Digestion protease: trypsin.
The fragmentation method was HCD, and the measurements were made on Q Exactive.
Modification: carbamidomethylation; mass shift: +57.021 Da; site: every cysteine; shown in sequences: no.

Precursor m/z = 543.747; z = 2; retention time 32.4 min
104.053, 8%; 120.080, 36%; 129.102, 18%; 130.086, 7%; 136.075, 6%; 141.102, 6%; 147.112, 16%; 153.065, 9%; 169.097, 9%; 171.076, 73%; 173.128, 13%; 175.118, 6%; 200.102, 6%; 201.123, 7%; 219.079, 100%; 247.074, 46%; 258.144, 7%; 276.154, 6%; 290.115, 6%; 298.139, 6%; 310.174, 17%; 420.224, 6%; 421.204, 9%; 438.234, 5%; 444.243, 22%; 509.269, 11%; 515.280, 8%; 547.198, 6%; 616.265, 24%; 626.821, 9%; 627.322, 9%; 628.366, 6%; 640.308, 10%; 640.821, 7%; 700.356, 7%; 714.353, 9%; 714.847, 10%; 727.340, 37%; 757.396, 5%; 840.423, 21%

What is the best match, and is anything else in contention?
DMLSMAQYK, 90%

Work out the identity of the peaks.
147.112 is y1 | 310.174 is y2 | 438.234 is y3 | 509.269 is y4 | 640.308 is y5 | 727.340 is y6 | 840.423 is y7 | 247.074 is b2 | 129.102 is y1-H2O | 130.086 is y1-NH3 | 420.224 is y3-H2O | 421.204 is y3-NH3 | 219.079 is a2 | 173.128 is int(LS-CO) | 200.102 is int(AQ) | 201.123 is int(LS) | 290.115 is int(SMA) | 104.053 is imm M | 136.075 is imm Y

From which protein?
Apolipoprotein B-100 (LOC106571178, A0A1S3M854), residues 418 to 426.

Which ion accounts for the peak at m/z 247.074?
Assignment for m/z 247.074: b2, i.e. the first 2 residues (DM), charge 1+.

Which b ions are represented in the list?
b2.